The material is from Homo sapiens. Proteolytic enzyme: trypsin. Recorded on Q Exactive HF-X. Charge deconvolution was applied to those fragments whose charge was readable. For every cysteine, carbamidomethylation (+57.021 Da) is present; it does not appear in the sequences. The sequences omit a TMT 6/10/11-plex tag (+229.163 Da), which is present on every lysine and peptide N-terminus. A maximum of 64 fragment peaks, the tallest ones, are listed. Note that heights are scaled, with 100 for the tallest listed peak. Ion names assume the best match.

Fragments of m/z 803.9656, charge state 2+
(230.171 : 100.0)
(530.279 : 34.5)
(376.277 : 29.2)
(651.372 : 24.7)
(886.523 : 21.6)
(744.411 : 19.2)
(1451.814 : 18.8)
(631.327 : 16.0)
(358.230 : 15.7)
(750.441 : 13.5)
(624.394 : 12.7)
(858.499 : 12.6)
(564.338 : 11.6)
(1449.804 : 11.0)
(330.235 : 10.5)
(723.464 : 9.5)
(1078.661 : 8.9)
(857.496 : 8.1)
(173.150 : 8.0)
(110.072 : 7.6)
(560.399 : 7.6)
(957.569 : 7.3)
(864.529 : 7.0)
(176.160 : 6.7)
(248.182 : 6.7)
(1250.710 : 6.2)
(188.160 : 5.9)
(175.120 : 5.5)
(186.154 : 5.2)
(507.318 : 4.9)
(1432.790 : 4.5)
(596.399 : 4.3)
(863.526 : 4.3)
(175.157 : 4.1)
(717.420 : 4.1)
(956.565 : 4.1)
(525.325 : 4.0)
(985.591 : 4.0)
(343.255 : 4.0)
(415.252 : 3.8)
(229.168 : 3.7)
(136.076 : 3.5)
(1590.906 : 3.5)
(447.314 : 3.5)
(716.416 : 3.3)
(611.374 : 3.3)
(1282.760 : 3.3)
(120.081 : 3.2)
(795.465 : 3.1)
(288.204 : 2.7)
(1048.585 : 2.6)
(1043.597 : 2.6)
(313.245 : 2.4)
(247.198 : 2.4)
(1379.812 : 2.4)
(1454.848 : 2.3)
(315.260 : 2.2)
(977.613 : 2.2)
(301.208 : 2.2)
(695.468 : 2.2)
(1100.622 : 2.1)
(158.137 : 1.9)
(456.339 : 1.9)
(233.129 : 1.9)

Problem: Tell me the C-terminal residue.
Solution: Lysine, K.

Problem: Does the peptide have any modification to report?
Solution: No reportable modification.

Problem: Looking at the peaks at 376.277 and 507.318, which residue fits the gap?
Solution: Between the peaks lies a gap of 131.041, matching methionine (M), for which the residue mass is 131.040.

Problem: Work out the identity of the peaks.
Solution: 376.277 is y1+ +K, 507.318 is y2+ +M, 564.338 is y3+ +G, 651.372 is y4+ +S, 750.441 is y5+ +V, 863.526 is y6+ +L, 358.230 is b1+ +Q, 415.252 is b2+ +G, 530.279 is b3+ +D, 631.327 is b4+ +T, 744.411 is b5+ +I, 857.496 is b6+ +L, 956.565 is b7+ +V, 1043.597 is b8+ +S, 1100.622 is b9+ +G, 330.235 is a1+, 716.416 is a5+, 230.171 is whole tag

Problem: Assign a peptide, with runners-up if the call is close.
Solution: QGDTILVSGMK [very high]